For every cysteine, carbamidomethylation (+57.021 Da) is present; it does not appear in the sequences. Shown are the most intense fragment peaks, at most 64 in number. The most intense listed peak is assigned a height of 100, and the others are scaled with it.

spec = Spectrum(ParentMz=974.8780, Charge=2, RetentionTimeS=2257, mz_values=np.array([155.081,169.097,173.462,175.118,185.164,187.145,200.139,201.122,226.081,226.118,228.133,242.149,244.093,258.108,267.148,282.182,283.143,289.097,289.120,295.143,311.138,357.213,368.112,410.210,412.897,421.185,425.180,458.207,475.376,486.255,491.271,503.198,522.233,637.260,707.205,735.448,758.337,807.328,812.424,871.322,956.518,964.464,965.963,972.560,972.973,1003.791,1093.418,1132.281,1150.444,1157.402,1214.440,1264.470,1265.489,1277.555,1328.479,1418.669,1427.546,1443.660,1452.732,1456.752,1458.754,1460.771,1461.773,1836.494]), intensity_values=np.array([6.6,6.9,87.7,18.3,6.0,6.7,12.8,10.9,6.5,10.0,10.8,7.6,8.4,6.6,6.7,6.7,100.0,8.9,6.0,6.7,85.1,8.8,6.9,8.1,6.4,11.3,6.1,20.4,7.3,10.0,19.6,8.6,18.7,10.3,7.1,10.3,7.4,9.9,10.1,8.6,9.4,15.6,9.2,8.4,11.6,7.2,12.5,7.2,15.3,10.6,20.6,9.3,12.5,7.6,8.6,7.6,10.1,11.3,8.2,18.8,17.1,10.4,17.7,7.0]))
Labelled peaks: 421.185: y3; 522.233: y4; 637.260: y5; 871.322: y7; 1214.440: y11; 1328.479: y12; 311.138: b2; 458.207: b3; 807.328: y7-CH4SO; 1093.418: y10-CH4SO; 1150.444: y11-CH4SO; 1427.546: y13-CH4SO; 283.143: a2; 425.180: internal FYN
ID: YFFYNGGNDSM[Oxidation]DTCNK (99%)
Modifications: oxidation on M11
Theoretical neutral mass: 1947.7404 Da
Precursor error: +0.6 ppm
Cleavages seen: 8 of 15
Order not shown by the fragments: Y1-F2, G6-D9, S10-M11, C14-K16

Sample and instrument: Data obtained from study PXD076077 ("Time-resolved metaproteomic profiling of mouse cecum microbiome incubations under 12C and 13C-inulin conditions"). Cecal microbial cells incubated anaerobically at 37 °C in 10-fold diluted Gifu medium with 4 g/l inulin or U-13C-inulin; proteins trypsin-digested; label-free DDA LC-MS/MS on Orbitrap Fusion. Digestion of the proteins employed trypsin. MS2 spectra: HCD, acquired on Orbitrap Fusion.